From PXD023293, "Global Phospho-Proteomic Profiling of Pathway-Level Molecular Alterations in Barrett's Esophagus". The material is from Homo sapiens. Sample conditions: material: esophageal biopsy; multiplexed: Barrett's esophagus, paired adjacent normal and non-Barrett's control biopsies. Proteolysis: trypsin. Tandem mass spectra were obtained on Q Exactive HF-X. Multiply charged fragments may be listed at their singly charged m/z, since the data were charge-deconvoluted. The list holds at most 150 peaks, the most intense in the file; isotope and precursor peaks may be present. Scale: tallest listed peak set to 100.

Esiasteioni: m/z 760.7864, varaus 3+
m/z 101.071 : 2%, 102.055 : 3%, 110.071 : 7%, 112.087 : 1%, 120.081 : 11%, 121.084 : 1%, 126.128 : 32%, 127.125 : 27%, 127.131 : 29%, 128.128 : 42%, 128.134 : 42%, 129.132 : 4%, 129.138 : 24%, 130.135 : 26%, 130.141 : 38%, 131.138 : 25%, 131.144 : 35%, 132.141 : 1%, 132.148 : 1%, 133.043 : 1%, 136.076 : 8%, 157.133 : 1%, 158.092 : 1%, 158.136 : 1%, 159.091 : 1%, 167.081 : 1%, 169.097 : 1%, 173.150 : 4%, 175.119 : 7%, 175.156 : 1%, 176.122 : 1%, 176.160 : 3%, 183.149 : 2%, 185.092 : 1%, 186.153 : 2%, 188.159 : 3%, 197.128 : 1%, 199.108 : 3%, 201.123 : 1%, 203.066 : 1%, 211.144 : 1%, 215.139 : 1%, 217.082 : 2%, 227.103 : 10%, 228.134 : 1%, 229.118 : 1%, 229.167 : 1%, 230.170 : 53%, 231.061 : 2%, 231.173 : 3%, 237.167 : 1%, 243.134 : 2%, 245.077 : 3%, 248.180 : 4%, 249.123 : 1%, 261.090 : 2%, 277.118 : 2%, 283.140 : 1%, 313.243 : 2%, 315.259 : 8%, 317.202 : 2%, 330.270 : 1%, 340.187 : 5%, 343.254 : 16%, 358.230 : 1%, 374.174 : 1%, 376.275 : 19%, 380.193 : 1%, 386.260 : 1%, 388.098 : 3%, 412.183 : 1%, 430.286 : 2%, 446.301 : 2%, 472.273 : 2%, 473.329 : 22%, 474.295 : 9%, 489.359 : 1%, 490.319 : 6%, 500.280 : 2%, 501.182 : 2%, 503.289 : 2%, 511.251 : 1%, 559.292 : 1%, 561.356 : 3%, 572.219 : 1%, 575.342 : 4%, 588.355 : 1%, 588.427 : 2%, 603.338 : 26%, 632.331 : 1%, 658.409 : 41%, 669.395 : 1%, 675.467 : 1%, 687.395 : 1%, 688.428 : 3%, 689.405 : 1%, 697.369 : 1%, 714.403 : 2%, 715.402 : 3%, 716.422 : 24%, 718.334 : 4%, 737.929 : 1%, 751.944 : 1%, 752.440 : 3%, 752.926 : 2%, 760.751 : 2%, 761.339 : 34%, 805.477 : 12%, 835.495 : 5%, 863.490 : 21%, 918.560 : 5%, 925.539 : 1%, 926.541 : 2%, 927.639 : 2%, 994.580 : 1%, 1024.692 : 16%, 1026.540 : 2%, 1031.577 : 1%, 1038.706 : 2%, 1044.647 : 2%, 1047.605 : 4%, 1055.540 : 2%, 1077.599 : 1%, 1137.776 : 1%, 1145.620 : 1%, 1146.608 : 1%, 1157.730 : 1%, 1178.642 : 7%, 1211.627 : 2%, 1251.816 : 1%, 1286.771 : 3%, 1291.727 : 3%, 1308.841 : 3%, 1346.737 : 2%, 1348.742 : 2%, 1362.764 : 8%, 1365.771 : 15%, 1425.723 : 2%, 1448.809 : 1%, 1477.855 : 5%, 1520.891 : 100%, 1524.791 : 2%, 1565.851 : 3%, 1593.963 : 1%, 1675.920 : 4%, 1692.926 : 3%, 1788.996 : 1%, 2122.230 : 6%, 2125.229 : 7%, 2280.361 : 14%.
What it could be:
1. [TMT6plex]-SLQEK[TMT6plex]LESTMSLVK[TMT6plex] [0.90]
Molecular formula: C92[13C]12H181N20[15N]3O30S
Precursor error: -0.2 ppm
Intensity explained: 41%
Bonds covered: 10 of 13
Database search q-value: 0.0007
Protein match: Inositol 1,4,5-trisphosphate-gated calcium channel ITPR2 (ITPR2, Q14571)
Peak labels:
  376.275 y1
  588.427 y3
  675.467 y4
  994.580 y7
  1593.963 y10
  317.202 b1
  430.286 b2
  1044.647 b5
  1157.730 b6
  1286.771 b7
  737.929 b9 2+
  1692.926 b11
  1788.996 b12-NH3
  101.071 Imm-Q
  102.055 Imm-E
  230.170 tag ion
  126.128 reporter
  127.125 reporter
  127.131 reporter
  128.128 reporter
  128.134 reporter
  129.132 reporter
  129.138 reporter
  130.135 reporter
  130.141 reporter
  131.138 reporter
  131.144 reporter
  132.141 reporter M+1
  132.148 reporter M+1
  231.173 tag ion M+1